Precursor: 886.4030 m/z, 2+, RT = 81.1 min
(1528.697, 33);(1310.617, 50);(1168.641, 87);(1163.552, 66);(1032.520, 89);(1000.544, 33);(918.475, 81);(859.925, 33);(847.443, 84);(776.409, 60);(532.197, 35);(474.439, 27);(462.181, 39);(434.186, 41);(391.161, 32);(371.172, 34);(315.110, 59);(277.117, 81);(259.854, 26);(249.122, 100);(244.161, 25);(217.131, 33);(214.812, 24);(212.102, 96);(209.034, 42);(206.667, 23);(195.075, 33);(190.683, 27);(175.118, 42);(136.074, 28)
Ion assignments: {"y1": 175.118, "a2": 217.131, "int. PGC[Carbamidomethyl]": 315.110, "a4": 434.186, "b4": 462.181, "y7": 776.409, "y8": 847.443, "y9": 918.475, "y10": 1032.520, "y11": 1163.552, "y12": 1310.617}
Ranking:
* FPGC[Carbamidomethyl]FMNAAGALC[Carbamidomethyl]VTR	90%
Molecular formula: C76H118N22O21S3
Precursor error: -5.1 ppm
Explained intensity: 44%
Species: Nitrospira moscoviensis
Neutral mass: 1770.791 Da
Stretches of unproven order: F1-C4, G10-T15

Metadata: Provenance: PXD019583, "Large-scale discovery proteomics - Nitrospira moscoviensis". The material is from Nitrospira moscoviensis. Experimental condition: run type: fraction series; strain: M-1; genome: NZ_CP011801.1; material: cells; medium: NOB mineral salts medium with nitrite; setting: membrane bioreactor, steady state; extract: soluble protein fraction, high pH reversed-phase fractionated; fraction: high pH fraction 8. Digestion protease: trypsin. Instrument for these spectra: Q Exactive.